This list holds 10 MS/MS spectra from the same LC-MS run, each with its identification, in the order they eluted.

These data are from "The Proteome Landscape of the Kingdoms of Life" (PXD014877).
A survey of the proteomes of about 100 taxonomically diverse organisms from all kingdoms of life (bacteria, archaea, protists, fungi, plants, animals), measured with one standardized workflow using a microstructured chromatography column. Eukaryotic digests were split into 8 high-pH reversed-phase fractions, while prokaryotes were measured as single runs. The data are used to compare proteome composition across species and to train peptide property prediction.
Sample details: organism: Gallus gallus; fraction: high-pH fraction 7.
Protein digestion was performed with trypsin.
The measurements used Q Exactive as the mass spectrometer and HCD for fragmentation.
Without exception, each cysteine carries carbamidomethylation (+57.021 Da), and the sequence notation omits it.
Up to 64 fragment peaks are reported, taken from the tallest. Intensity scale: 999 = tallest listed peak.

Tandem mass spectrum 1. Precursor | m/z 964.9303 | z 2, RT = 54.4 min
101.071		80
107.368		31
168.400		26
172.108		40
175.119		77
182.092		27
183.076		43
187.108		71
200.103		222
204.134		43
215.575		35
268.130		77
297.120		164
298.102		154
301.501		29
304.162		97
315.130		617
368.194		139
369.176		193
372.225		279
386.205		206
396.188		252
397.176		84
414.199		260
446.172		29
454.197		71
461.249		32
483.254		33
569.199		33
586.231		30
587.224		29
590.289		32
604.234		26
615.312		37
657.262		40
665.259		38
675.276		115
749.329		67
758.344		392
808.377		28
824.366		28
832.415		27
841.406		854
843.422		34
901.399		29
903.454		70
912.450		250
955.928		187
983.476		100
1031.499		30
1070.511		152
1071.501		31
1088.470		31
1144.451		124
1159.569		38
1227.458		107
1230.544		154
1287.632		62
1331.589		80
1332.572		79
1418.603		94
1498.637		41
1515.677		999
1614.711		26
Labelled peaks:
204.13,y2
372.23,y4
615.31,y6
841.41,y8
912.45,y9
983.48,y10
1070.51,y11
1230.54,y12
1331.59,y13
1515.68,y15
758.34,y15++
200.10,b2
315.13,b3
414.20,b4
1088.47,b11
187.11,y2-NH3
483.25,y5-H2O
1498.64,y15-NH3
182.09,b2-H2O
183.08,b2-NH3
297.12,b3-H2O
298.10,b3-NH3
396.19,b4-H2O
397.18,b4-NH3
101.07,a1
172.11,a2
386.21,a4
955.93,p-H2O++
369.18,int(AAPE)
446.17,int(PSTC)
Peptide candidates: {"QADVPSTCSAAPENEPAGK": "90%"}
Precursor error: -6.3 ppm | Cleavages seen: 12 of 18 | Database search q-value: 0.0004

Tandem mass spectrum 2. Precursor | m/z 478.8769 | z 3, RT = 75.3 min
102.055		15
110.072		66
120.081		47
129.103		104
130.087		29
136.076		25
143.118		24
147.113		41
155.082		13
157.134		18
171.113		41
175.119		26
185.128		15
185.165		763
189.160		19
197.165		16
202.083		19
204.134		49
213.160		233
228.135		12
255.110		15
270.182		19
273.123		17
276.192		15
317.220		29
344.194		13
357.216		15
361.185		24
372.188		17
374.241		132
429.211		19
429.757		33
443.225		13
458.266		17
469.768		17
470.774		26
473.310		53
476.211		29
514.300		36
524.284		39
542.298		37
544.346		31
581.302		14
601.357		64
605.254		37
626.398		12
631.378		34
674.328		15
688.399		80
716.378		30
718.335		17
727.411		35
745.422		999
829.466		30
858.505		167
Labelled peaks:
175.12,y1
361.19,y3
476.21,y4
605.25,y5
718.34,y6
102.06,immonium E
Peptide candidates: {"GCEEIGALEDGER": "85%", "NDMDGNDENILGK": "10%"}
Precursor error: -0.3 ppm | Cleavages seen: 5 of 12 | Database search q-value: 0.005
Likely also present: VLGGSAVGLGK, 2+, precursor 479.29. Ions: y1 147.11, y2 204.13, b2 213.16, b3 270.18, y3 317.22, y4 374.24, y5 473.31, y6 544.35, y7 631.38, y8 688.40, y9 745.42, y10 858.51

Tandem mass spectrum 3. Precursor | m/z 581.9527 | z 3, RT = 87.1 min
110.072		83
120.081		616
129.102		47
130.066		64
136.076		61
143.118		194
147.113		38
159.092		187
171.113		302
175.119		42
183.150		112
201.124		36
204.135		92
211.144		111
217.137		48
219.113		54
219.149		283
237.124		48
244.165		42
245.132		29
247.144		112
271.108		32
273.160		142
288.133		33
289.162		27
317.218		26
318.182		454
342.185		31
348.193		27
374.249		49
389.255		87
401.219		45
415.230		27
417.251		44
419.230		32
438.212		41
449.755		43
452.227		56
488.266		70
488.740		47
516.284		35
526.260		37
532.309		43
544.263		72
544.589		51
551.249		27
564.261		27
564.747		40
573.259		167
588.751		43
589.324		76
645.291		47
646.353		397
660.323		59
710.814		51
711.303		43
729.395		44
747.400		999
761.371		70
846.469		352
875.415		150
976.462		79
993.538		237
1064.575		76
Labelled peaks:
147.11,y1
244.17,y2
588.75,y11++
645.29,y12++
710.81,y13++
211.14,b2
129.10,y1-H2O
183.15,a2
110.07,immonium H
Peptide candidates: {"IPLMLNDSSSAHSM(+15.99)PK": "90%"}
Precursor error: +1.8 ppm | Cleavages seen: 6 of 15 | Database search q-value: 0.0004
Likely also present: VAFVTGGGTGIGK, 2+, precursor 582.32. Ions: b2 171.11, y2 204.14, y3 317.22, b3 318.18, b4 417.25, y6 532.31, y8 646.35, y9 747.40, y10 846.47, y11 993.54, y12 1064.58

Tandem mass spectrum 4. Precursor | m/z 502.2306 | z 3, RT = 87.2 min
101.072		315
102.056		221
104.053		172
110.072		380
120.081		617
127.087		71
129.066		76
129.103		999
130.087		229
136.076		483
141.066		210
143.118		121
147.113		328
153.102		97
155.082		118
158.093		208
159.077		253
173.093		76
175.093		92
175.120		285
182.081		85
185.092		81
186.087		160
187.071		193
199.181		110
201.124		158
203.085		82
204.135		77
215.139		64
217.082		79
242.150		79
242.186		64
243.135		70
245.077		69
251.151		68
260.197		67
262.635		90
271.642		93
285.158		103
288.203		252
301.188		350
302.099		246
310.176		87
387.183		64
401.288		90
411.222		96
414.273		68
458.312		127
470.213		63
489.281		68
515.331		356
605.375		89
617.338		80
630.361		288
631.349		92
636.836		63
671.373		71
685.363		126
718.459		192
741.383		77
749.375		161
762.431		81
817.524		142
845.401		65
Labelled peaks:
175.12,y1
288.20,y2
401.29,y3
458.31,y4
515.33,y5
630.36,y6
187.07,b2
302.10,b3
158.09,y1-NH3
741.38,y7-H2O
159.08,a2
102.06,immonium E
Peptide candidates: {"GEDLTDDEDGGIIR": "99%"}
Precursor error: +0.7 ppm | Cleavages seen: 8 of 13 | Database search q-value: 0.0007

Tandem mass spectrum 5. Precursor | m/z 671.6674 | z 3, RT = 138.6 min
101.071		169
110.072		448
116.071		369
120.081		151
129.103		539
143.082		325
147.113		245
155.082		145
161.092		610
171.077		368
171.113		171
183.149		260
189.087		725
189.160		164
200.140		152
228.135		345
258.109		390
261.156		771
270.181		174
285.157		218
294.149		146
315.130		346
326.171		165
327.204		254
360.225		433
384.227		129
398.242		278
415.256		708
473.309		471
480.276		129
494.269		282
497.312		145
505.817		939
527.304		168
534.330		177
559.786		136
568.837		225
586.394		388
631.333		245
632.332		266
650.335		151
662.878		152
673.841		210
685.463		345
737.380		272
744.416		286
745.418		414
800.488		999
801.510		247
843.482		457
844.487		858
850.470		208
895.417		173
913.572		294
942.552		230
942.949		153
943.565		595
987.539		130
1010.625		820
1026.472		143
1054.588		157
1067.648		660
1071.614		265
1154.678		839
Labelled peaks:
147.11,y1
294.15,y2
895.42,y7
1026.47,y8
942.95,y16++
737.38,b7
850.47,b8
987.54,b9
494.27,b9++
559.79,b10++
673.84,b12++
129.10,y1-H2O
650.34,p-CH4SO+++
110.07,immonium H
Peptide candidates: {"KPGEPIDLHMVEIMEM(+15.99)K": "85%", "something unlisted": "15%"}
Precursor error: +1.1 ppm | Cleavages seen: 8 of 16 | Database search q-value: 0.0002
Likely also present: STSGPIDVLLVNK, 2+, precursor 671.88. Ions: b2 189.09, y2 261.16, y3 360.23, y4 473.31, y5 586.39, y6 685.46, y7 800.49, y8 913.57, y9 1010.63, y10 1067.65, y11 1154.68

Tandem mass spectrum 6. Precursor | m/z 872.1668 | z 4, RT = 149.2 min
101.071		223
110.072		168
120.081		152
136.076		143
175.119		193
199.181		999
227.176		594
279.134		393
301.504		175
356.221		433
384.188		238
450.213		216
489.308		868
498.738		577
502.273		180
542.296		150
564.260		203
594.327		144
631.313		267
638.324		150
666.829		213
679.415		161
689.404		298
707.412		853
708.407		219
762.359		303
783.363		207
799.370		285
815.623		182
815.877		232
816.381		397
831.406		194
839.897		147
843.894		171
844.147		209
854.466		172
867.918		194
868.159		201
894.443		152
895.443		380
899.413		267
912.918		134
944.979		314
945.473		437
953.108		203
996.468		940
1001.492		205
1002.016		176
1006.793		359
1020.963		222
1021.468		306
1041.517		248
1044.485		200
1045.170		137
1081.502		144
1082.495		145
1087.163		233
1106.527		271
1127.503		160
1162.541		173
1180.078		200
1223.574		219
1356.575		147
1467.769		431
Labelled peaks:
175.12,y1
502.27,y4
631.31,y5
762.36,y6
899.41,y7
450.21,y7++
996.47,y8
498.74,y8++
1127.50,y9
564.26,y9++
1356.58,y11
799.37,y13++
912.92,y15++
1020.96,y17++
783.36,y20+++
953.11,y24+++
1087.16,y27+++
815.62,y27++++
843.89,y28++++
227.18,b2
356.22,b3
894.44,b7
1041.52,b8
638.32,b10++
666.83,b11++
831.41,b14++
895.44,b15++
944.98,b16++
1180.08,b20++
839.90,y14-H2O++
199.18,a2
867.92,p-NH3++++
101.07,immonium Q
110.07,immonium H
120.08,immonium F
815.88,y27++++ iso1
844.15,y28++++ iso1
945.47,b16++ iso1
1021.47,y17++ iso1
Peptide candidates: {"IIELCHQFPHGITDQVIQNDMPHMEAQQR": "99%"}
Precursor error: -1.6 ppm | Cleavages seen: 21 of 28 | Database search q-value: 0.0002

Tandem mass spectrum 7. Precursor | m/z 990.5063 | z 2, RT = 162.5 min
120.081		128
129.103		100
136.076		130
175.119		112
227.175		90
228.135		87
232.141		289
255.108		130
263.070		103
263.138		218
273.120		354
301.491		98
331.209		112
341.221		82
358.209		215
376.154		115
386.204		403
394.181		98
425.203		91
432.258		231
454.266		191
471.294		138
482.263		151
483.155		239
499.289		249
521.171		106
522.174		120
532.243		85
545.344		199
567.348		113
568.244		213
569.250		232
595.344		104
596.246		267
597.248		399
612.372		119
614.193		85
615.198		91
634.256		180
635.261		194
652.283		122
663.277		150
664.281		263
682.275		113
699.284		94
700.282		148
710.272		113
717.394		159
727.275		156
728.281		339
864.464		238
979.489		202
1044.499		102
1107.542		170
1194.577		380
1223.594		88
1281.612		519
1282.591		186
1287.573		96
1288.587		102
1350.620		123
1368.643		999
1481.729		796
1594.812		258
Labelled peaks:
175.12,y1
232.14,y2
331.21,y3
432.26,y4
545.34,y5
717.39,y7
864.46,y8
979.49,y9
1107.54,y10
1194.58,y11
1281.61,y12
1368.64,y13
1481.73,y14
1594.81,y15
273.12,b3
386.20,b4
499.29,b5
612.37,b6
255.11,b3-H2O
482.26,b5-NH3
595.34,b6-NH3
358.21,a4
471.29,a5
227.18,int(LL)
228.14,int(NL)
341.22,int(NLL)
120.08,immonium F
Peptide candidates: {"GTNLLLSSSQDFGDITVGR": "99%"}
Precursor error: +1.0 ppm | Cleavages seen: 15 of 18 | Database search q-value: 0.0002

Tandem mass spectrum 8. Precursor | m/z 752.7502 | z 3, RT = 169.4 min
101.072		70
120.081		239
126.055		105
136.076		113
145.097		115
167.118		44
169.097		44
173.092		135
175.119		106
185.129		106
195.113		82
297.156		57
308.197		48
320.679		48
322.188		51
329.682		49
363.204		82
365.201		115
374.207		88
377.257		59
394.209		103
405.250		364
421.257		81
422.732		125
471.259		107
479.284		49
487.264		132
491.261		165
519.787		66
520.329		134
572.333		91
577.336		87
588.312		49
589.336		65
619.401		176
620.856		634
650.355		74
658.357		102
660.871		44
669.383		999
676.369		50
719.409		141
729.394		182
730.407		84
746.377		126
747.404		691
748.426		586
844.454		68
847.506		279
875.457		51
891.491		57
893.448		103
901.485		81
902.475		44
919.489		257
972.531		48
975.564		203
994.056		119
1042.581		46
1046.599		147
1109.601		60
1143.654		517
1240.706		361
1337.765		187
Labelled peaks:
175.12,y1
322.19,y2
421.26,y3
520.33,y4
847.51,y7
975.56,y8
1046.60,y9
1143.65,y10
572.33,y10++
1240.71,y11
620.86,y11++
1337.77,y12
669.38,y12++
994.06,y19++
1042.58,y20++
173.09,b2
577.34,b6
919.49,b10
479.28,y8-H2O++
660.87,y12-NH3++
901.49,b10-H2O
145.10,a2
891.49,a10
167.12,int(PP-CO)
169.10,int(AP)
195.11,int(PP)
297.16,int(PAQ)
308.20,int(PPL)
363.20,int(APPP)
394.21,int(PPAQ)
405.25,int(PPPL)
491.26,int(PPPAQ)
589.34,int(PPPLPS)
101.07,immonium Q
120.08,immonium F
Peptide candidates: {"TAPPPLPSSAPPPAQVEVVVFR": "99%"}
Precursor error: -1.2 ppm | Cleavages seen: 13 of 21 | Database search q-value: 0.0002

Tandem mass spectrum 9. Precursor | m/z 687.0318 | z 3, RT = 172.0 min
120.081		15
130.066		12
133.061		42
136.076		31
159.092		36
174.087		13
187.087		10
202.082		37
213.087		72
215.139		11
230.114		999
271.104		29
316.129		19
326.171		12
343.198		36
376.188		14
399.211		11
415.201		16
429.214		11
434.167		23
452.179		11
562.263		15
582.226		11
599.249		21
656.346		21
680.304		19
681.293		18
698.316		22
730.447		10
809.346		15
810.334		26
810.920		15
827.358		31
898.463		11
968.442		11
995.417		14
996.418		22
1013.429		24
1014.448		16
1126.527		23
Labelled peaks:
399.21,y3
656.35,y6
898.46,y8
810.92,y14++
326.17,b3
Peptide candidates: {"(-17.03)-QLTLEELHTIEISAVHSR": "90%"}
Precursor error: -0.5 ppm | Cleavages seen: 5 of 17 | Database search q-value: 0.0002

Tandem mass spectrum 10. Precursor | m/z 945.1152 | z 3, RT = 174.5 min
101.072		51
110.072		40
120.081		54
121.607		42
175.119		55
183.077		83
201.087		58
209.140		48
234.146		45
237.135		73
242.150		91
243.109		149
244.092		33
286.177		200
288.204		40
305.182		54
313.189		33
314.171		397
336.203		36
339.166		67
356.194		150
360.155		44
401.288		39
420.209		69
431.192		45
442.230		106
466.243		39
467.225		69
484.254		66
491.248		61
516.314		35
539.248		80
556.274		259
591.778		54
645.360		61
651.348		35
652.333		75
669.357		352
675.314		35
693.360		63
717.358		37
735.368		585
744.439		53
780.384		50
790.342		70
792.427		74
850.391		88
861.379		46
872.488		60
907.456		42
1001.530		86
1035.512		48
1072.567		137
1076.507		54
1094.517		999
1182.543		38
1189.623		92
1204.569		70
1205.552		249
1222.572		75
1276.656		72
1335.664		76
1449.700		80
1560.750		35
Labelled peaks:
175.12,y1
288.20,y2
401.29,y3
516.31,y4
645.36,y5
872.49,y7
1001.53,y8
1072.57,y9
1276.66,y11
237.14,b2
336.20,b3
693.36,b6
792.43,b7
907.46,b8
1035.51,b9
1182.54,b10
591.78,b10++
209.14,a2
101.07,immonium Q
110.07,immonium H
120.08,immonium F
Peptide candidates: {"HVVLDEVDQM(+15.99)LDM(+15.99)GFAEQVEDILR": "99%"}
Precursor error: -2.5 ppm | Cleavages seen: 16 of 23 | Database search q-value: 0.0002